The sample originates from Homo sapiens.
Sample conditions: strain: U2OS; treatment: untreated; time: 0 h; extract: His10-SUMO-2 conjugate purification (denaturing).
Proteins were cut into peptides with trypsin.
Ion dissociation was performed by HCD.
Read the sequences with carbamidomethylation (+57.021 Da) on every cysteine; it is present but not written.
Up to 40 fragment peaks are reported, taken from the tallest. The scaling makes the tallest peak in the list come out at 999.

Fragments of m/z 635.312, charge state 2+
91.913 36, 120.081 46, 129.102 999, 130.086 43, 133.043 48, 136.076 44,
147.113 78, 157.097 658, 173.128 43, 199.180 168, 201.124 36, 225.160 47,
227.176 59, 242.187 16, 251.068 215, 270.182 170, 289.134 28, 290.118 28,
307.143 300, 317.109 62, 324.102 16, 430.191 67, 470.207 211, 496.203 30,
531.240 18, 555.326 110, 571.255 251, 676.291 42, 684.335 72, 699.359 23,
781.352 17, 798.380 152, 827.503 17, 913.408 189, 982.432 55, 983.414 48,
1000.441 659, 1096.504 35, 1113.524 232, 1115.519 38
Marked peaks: 147.113 -> y1, 307.143 -> y2, 470.207 -> y3, 571.255 -> y4, 684.335 -> y5, 798.380 -> y6, 913.408 -> y7, 1000.441 -> y8, 1113.524 -> y9, 157.097 -> b1, 270.182 -> b2, 130.086 -> y1-NH3, 289.134 -> y2-H2O, 290.118 -> y2-NH3, 781.352 -> y6-NH3, 982.432 -> y8-H2O, 983.414 -> y8-NH3, 1096.504 -> y9-NH3, 129.102 -> a1, 242.187 -> a2, 173.128 -> internal IS-CO, 201.124 -> internal IS, 317.109 -> internal SDN, 324.102 -> internal YC, 430.191 -> internal ISDN, 133.043 -> imm(C(cam)), 136.076 -> imm(Y)
Best candidate: (carb)-IISDNLTYCK - 99%
Modifications: carbamylation on the N-terminus; Elemental formula: C54H88N14O19S; Share of listed intensity explained: 84%; Bond coverage: 9 of 9; Taxon: Homo sapiens